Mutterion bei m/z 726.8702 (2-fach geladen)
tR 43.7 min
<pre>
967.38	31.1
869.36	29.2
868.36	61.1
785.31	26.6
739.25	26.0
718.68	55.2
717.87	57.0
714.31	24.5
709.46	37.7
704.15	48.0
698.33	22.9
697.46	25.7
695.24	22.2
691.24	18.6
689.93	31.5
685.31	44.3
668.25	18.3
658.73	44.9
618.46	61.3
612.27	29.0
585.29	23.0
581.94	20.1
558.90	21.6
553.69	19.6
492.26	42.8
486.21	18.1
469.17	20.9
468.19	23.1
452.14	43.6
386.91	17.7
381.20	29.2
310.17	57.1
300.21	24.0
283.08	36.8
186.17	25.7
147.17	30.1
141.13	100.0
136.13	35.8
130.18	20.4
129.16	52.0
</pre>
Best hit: K(cam)NSVVEASEAAYK
Conf.: 0.80
Next best: (cam)-KNSVVEASEAAYK (0.05)
Same sequence; the site is what is uncertain.
Organism: Mus musculus | Neutral mass: 1451.726 Da
Fragment annotation under the best match:
136.13 → Imm-Y
147.17 → y1
283.08 → b2-17
300.21 → b2
310.17 → y2
381.20 → y3
452.14 → y4
468.19 → b4-18
486.21 → b4
585.29 → b5
668.25 → y6
714.31 → b6
717.87 → parent-18^2
739.25 → y7
785.31 → b7
868.36 → y8
869.36 → y8 M+1
967.38 → y9

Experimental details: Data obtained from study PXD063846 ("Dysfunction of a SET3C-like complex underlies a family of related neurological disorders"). Sample origin: Mus musculus. Proteolysis: trypsin. For these spectra the fragmentation method was HCD. Expect fragment mass errors of up to 0.5 m/z.